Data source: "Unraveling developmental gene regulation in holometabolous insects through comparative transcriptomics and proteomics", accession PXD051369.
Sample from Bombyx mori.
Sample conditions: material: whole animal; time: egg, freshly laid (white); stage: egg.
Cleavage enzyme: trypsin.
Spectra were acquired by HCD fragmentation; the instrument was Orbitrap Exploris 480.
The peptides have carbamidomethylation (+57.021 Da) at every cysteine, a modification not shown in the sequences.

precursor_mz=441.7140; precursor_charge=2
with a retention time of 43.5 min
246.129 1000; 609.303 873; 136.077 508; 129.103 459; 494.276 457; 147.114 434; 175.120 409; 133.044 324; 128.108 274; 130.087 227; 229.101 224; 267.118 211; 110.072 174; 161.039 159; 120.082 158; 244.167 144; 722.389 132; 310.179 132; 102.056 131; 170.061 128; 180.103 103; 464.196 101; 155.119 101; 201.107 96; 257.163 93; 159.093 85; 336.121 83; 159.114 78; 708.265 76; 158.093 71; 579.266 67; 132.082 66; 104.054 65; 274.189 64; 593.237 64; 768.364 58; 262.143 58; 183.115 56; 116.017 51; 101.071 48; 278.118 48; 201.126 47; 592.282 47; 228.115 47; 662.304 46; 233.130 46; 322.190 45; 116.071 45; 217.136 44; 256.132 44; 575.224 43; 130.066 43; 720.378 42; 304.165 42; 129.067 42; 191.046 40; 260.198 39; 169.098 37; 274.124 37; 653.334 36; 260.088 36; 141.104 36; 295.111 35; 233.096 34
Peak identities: 246.129 [a(2)]; 609.303 [y(5)]; 136.077 [Y immonium]; 494.276 [y(4)]; 175.120 [y(1)]; 133.044 [a(1)]; 722.389 [y(6)]; 257.163 [y(2)-NH3]; 336.121 [int. DGY]; 158.093 [y(1)-NH3]; 274.189 [y(2)]; 592.282 [y(5)-NH3]; 274.124 [b(2)]
Match: CIDGYVR
Match confidence: 98%
Molecular formula: C37H59N11O12S
Protein match: Zonadhesin-like (A0A8R2R4Q9)
Neutral mass: 881.413 Da
Order not fixed by the main ion series: G4-Y5